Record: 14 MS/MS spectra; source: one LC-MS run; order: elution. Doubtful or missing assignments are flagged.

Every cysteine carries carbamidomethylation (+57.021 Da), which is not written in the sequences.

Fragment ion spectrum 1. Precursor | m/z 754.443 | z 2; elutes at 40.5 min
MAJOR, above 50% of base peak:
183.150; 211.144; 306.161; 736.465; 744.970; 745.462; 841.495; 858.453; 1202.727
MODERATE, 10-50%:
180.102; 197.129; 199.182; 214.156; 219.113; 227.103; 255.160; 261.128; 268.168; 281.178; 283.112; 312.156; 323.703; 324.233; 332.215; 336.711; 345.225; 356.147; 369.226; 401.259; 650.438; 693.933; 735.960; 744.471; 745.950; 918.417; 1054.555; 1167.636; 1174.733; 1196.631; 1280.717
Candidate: PILIGRPNVIEMR, probability 75%
Ions assigned: 183.150 a2+; 211.144 b2+; 306.161 y2+; 324.233 b3+; 650.438 b6+; 858.453 y7+; 1054.555 y9-NH3+; 1167.636 y10-NH3+; 1174.733 a11+; 1202.727 b11+; 1280.717 y11-NH3+

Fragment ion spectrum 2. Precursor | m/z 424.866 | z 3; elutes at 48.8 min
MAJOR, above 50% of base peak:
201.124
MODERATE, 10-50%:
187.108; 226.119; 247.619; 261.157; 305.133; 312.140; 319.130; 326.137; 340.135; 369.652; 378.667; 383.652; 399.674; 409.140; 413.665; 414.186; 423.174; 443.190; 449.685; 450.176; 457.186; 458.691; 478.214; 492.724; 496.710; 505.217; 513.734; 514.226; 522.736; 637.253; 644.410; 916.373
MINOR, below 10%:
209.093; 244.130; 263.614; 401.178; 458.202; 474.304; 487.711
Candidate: DIALGEEFVNK with a calcium ion in place of two protons (+37.947 Da) (unlocalised), probability 35%
Ions assigned: 201.124 a2+; 244.130 y2-NH3+; 261.157 y2+; 409.140 internal ALGE[+37.9469]; 478.214 y8-H2O++; 513.734 y9-H2O++; 514.226 y9-NH3++; 522.736 y9++; 637.253 b6+

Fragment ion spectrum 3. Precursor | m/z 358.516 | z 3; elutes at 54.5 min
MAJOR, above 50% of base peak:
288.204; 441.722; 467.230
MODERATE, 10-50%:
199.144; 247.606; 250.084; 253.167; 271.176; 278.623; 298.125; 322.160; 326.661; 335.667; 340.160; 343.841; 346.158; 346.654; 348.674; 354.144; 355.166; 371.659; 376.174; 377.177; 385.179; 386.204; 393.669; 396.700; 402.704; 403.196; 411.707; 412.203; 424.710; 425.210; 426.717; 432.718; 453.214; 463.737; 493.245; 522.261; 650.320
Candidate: unknown

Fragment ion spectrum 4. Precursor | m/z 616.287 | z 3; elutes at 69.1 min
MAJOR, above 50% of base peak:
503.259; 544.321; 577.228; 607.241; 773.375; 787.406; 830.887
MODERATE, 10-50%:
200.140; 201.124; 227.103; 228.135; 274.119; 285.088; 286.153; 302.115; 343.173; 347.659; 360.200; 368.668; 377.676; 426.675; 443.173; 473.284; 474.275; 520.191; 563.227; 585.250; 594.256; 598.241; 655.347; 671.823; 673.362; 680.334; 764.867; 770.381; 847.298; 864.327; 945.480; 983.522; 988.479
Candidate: WDWQPEPVNEALNAR with a sodium ion in place of a proton (+21.982 Da) (unlocalised), probability 90%
Ions assigned: 200.140 internal LN-CO; 228.135 internal LN; 274.119 a2+; 302.115 b2+; 343.173 y3-NH3+; 360.200 y3+; 473.284 y4+; 544.321 y5+; 563.227 internal WQPE[+21.9819]; 598.241 b4-H2O+; 655.347 y6-H2O+; 671.823 y12-NH3++; 673.362 y6+; 680.334 y12++; 764.867 y13-NH3++; 770.381 y7-NH3+; 773.375 y13++; 787.406 y7+; 830.887 y14++; 847.298 b6-NH3+; 864.327 b6+; 983.522 y9+

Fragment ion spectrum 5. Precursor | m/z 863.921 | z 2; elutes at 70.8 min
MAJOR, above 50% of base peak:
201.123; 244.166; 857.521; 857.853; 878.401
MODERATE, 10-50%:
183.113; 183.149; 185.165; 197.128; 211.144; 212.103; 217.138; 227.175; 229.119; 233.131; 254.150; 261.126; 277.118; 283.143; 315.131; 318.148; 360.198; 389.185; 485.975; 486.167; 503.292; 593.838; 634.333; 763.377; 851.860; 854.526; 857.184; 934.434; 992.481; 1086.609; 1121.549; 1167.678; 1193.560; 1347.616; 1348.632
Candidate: TVLGSM[+15.9949]ELDEMLSQR at M+2, probability 85%
Stretches of unproven order: T1-V2, L3-L8, L12-R15
Ions assigned: 183.113 b2-H2O+; 201.123 b2+; 503.292 y4+; 634.333 y5+; 763.377 y6+; 878.401 y7+; 1347.616 y12-CH4SO+

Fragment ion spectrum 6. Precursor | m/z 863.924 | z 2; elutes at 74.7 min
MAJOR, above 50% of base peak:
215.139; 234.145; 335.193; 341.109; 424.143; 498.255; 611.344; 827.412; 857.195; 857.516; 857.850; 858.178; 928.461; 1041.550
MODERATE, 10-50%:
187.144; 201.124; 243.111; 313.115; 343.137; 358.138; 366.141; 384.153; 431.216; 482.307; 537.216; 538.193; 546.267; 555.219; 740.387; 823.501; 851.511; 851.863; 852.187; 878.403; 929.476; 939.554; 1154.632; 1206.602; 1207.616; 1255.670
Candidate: [+43.0058]-AGNGETILTSELYTSK, probability 50%
Ions assigned: 234.145 y2+; 335.193 y3+; 343.137 b4+; 358.138 internal GNGE; 431.216 internal LTSE; 498.255 y4+; 555.219 b6-H2O+; 611.344 y5+; 740.387 y6+; 827.412 y7+; 928.461 y8+; 1041.550 y9+; 1154.632 y10+; 1255.670 y11+

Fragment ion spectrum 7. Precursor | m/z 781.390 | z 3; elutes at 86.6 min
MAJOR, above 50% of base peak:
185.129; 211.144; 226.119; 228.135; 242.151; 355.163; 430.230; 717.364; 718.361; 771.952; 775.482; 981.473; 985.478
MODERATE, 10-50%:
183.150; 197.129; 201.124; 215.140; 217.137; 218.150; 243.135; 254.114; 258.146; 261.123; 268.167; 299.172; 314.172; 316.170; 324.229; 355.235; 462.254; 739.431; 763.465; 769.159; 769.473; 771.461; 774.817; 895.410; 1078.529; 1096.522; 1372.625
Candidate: GLGAMIAIELFEDGDHNKPDAK at M+1, probability 90%
Stretches of unproven order: G1-G3, M5-L10, F11-D13, G14-K18, P19-D20, A21-K22
Ions assigned: 201.124 y2-NH3+; 218.150 y2+; 228.135 b3+; 299.172 b4+; 430.230 y4+; 981.473 y9+; 1372.625 y12+

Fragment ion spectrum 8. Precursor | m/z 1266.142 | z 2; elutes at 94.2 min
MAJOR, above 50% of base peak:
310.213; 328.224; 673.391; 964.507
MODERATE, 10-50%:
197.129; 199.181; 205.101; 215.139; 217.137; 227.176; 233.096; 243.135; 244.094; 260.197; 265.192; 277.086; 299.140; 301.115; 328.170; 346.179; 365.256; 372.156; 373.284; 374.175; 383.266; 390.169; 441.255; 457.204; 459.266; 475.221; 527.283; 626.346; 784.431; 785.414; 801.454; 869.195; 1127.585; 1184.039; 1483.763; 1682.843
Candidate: LLTMIEM[+15.9949]PTGGELYYQGQDLLK at M+2, probability 90%
Stretches of unproven order: I5-T9, G10-L13, G17-D19, L21-K22
Ions assigned: 197.129 internal LT-H2O; 199.181 a2+; 205.101 internal TM-CO; 215.139 internal LT; 227.176 b2+; 233.096 internal TM; 243.135 internal IE; 244.094 internal QD; 260.197 y2+; 277.086 internal EM[+15.9949]; 301.115 internal GQD; 310.213 b3-H2O+; 328.170 internal LTM-H2O; 328.224 b3+; 346.179 internal LTM; 373.284 y3+; 374.175 internal MIE; 390.169 internal IEM[+15.9949]; 441.255 b4-H2O+; 459.266 b4+; 475.221 internal TMIE; 673.391 y6+; 784.431 y7-NH3+; 801.454 y7+; 964.507 y8+; 1127.585 y9+; 1483.763 y13+

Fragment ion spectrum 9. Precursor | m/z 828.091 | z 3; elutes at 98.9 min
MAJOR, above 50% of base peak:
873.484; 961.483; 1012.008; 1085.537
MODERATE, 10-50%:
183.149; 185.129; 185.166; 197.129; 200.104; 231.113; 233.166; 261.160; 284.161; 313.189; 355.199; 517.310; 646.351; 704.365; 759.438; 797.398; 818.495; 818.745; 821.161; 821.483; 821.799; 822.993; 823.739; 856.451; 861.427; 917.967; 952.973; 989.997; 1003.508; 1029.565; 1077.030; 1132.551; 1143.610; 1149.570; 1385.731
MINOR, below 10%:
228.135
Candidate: LAQFTSLQADLENGVNLEQTIR plus a sodium ion in place of a proton (+21.982 Da), site not determined, probability 90%
Ions assigned: 185.129 b2+; 200.104 internal AQ; 228.135 internal NL; 313.189 b3+; 517.310 y4+; 646.351 y5+; 759.438 y6+; 797.398 y14++; 856.451 y7-NH3+; 861.427 y15++; 873.484 y7+; 917.967 y16++; 952.973 y17-NH3++; 961.483 y17++; 1003.508 y18-NH3++; 1012.008 y18++; 1029.565 y9+; 1077.030 y19-NH3++; 1085.537 y19++; 1143.610 y10+; 1149.570 y20++; 1385.731 y12+

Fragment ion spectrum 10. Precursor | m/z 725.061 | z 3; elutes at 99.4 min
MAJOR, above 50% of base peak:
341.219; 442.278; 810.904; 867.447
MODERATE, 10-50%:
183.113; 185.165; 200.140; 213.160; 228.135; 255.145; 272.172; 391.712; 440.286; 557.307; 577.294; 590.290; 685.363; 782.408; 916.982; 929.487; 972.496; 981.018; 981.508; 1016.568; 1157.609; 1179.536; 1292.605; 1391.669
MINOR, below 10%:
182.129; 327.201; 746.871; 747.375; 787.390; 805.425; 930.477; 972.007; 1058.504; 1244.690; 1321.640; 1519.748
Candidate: IVQVIGAVVDVEFPQDAVPR plus a sodium ion in place of a proton (+21.982 Da), site not determined, probability 90%
Ions assigned: 185.165 a2+; 200.140 internal VQ-CO; 213.160 b2+; 228.135 internal VQ; 255.145 y2-NH3+; 272.172 y2+; 327.201 internal VQV; 341.219 b3+; 391.712 y7++; 440.286 b4+; 442.278 y4+; 557.307 y5+; 685.363 y6+; 746.871 y13++; 747.375 y13++ iso1; 810.904 y15++; 867.447 y16++; 916.982 y17++; 929.487 y8+; 972.007 y18-H2O++; 972.496 y18-NH3++; 981.018 y18++; 1157.609 y10+; 1244.690 b12+

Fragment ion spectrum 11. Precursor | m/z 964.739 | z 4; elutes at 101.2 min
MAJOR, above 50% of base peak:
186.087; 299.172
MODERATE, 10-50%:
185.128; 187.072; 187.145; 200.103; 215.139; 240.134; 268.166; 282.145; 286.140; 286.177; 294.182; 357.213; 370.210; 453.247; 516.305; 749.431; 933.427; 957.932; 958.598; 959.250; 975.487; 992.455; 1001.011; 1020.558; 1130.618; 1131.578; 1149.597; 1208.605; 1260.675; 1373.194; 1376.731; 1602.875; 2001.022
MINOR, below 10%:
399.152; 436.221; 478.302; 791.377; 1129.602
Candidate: NALATIAQAQEESLGDN[+0.9840]KPADDLLNLEGVDRDLAFK, probability 80%
Ions assigned: 185.128 internal AL; 186.087 b2+; 187.072 internal AD; 187.145 internal TI-CO; 200.103 internal AQ; 215.139 internal TI; 268.166 internal LAT-H2O; 282.145 b3-NH3+; 286.140 internal LGD; 286.177 internal LAT; 294.182 y2+; 299.172 b3+; 357.213 internal ALAT; 370.210 b4+; 399.152 internal PADD; 453.247 b5-H2O+; 478.302 y4+; 749.431 y6+; 1001.011 y18++; 1020.558 y9+; 1131.578 y10-H2O+; 1149.597 y10+; 1208.605 y22++; 1373.194 y25++; 1376.731 y12+; 1602.875 y14+; 2001.022 y18+

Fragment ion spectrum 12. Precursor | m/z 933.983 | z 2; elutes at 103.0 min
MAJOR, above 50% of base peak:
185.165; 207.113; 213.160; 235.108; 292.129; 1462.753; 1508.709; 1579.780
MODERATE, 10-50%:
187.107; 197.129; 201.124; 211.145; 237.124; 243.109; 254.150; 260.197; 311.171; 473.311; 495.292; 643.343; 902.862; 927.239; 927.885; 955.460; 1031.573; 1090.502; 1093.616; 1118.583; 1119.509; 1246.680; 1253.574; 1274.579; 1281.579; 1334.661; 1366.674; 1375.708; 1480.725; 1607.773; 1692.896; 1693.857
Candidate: YAGLSEQALYYIGGVIK plus a sodium ion in place of a proton (+21.982 Da), site not determined, probability 90%
Ions assigned: 207.113 a2+; 235.108 b2+; 260.197 y2+; 292.129 b3+; 473.311 y5+; 955.460 b9+; 1253.574 a11+; 1281.579 b11+; 1375.708 y12+; 1462.753 y13+; 1508.709 b14+; 1579.780 a15+; 1607.773 b15+

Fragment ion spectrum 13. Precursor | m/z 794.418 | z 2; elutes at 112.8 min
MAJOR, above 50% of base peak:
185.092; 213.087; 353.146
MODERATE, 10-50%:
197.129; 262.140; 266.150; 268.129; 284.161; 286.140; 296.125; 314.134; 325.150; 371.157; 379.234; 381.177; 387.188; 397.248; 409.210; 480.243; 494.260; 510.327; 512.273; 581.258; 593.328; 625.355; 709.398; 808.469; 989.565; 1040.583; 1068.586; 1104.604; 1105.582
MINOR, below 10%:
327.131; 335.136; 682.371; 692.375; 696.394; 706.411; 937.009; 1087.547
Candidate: [+26.0157]-DATGIDPVSLIAFDK, probability 90%
Stretches of unproven order: D1-A2, P7-S9, D14-K15
Ions assigned: 185.092 a2+; 197.129 internal PV; 213.087 b2+; 262.140 y2+; 266.150 internal PVS-H2O; 284.161 internal PVS; 286.140 a3+; 296.125 b3-H2O+; 314.134 b3+; 353.146 b4-H2O+; 371.157 b4+; 387.188 internal TGID; 409.210 y3+; 480.243 y4+; 510.327 internal PVSLI; 581.258 b6-H2O+; 593.328 y5+; 706.411 y6+; 989.565 y9+; 1104.604 y10+

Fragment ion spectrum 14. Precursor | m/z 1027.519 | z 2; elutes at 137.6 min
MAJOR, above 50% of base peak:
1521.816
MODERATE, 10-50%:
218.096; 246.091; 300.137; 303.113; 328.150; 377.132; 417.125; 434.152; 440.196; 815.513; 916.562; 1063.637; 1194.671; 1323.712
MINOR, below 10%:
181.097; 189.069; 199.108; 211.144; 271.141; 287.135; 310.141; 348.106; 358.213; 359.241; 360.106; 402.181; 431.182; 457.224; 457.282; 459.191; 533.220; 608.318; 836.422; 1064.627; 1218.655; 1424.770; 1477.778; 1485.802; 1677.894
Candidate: NMMGVPTEMFTPLFVIAR, probability 99%
Stretches of unproven order: N1-M2, P12-V15, I16-R18
Ions assigned: 181.097 internal PT-H2O; 189.069 internal MG; 199.108 internal PT; 211.144 internal PL; 218.096 a2+; 246.091 b2+; 310.141 internal PTE-H2O; 328.150 internal PTE; 358.213 internal PLF; 359.241 y3+; 360.106 b3-NH3+; 377.132 b3+; 417.125 b4-NH3+; 434.152 b4+; 457.282 internal PLFV; 459.191 internal PTEM; 533.220 b5+; 815.513 y7+; 916.562 y8+; 1063.637 y9+; 1194.671 y10+; 1323.712 y11+; 1424.770 y12+; 1521.816 y13+; 1677.894 y15+

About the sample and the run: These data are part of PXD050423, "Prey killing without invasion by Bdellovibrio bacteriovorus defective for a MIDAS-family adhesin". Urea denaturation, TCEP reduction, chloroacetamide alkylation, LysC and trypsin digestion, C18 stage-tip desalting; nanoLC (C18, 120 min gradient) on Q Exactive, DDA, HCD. Recorded for this sample: organism: Escherichia coli prey with Bdellovibrio bacteriovorus predator; strain: B. bacteriovorus HD100 Δbd0875 on E. coli S17-1; material: empty bdelloplasts enriched by Percoll gradient; genotype: predator deletion of bd0875 (MIDAS adhesin). Protein cleavage by trypsin. The mass spectrometer used was Q Exactive, with HCD as the fragmentation method.